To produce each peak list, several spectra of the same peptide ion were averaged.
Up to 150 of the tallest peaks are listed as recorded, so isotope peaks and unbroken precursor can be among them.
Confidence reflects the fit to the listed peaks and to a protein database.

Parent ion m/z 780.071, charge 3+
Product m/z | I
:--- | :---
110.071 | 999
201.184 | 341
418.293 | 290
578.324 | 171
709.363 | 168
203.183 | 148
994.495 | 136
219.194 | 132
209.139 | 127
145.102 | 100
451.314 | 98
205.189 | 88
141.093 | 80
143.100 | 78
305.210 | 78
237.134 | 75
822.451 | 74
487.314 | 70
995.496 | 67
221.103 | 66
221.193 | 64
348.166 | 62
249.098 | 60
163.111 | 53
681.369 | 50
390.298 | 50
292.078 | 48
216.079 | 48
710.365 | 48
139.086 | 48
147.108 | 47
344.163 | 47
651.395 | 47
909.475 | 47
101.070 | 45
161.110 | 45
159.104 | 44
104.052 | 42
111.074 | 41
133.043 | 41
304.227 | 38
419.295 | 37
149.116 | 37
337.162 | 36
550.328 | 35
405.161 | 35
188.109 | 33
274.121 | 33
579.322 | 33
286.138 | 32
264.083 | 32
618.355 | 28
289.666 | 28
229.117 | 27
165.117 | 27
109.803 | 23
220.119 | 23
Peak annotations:
  451.314 y1
  651.395 y3
  909.475 y5
  418.293 b1
  578.324 b2
  709.363 b3
  822.451 b4
  994.495 b6
  390.298 a1
  550.328 a2
  681.369 a3
  209.139 int(HV-CO)
  229.117 int(VE)
  237.134 int(HV)
  264.083 int(C[+57.0215]M-CO)
  286.138 int(LGD)
  292.078 int(C[+57.0215]M)
  337.162 int(AQH)
  405.161 int(C[+57.0215]ML)
  101.070 imm Q
  104.052 imm M
  110.071 imm H
  133.043 imm C(cam)
  305.210 cleaved tag
  111.074 imm H iso1
  419.295 b1 iso1
  579.322 b2 iso1
  710.365 b3 iso1
  995.496 b6 iso1
Shortlist: {"[+304.2054]-IC[+57.0215]MLGDAQHVEEAEK[+304.2054]": "near certain"}
Mods: an iTRAQ 8-plex tag on the N-terminus, carbamidomethylation on C2 and an iTRAQ 8-plex tag on K15
Molecular formula: C85[13C]14H164N26[15N]2O32S2
Theoretical neutral mass: 2337.1918 Da

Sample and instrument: The sample material stems from Arabidopsis thaliana. How were the ions fragmented? By HCD.